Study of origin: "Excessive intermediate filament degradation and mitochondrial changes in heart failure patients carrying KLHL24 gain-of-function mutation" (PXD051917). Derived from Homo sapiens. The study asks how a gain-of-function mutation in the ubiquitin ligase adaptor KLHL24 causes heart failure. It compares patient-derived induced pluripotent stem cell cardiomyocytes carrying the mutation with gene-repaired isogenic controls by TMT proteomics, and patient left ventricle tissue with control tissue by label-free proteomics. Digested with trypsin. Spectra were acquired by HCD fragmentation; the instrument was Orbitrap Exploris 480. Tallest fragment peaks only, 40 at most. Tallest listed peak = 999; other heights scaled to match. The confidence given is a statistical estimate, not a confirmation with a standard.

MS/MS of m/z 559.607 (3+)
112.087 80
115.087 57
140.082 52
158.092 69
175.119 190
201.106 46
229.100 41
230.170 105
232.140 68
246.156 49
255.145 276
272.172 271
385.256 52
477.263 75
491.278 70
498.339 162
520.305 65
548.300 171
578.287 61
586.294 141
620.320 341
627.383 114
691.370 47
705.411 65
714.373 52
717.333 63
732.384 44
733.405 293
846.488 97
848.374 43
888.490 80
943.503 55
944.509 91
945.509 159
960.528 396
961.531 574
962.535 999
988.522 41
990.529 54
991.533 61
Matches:
1. [+304.2071]-DGAPSPMMPNEAR: 99%
Mods: a TMTpro tag on the N-terminus | Calculated monoisotopic mass: 1675.7983 Da | Bonds covered: 8 of 12 | Protein match: DNA-directed RNA polymerase II subunit RPB2 (POLR2B, P30876)
Peak labels: {"y1": 175.119, "b3": 548.300, "y5": 586.294, "imm R-17": 112.087, "b2": 477.263, "y1-17": 158.092, "a3": 520.305, "y6": 717.333, "b5-18": 714.373, "y2": 246.156, "b5": 732.384, "y7": 848.374}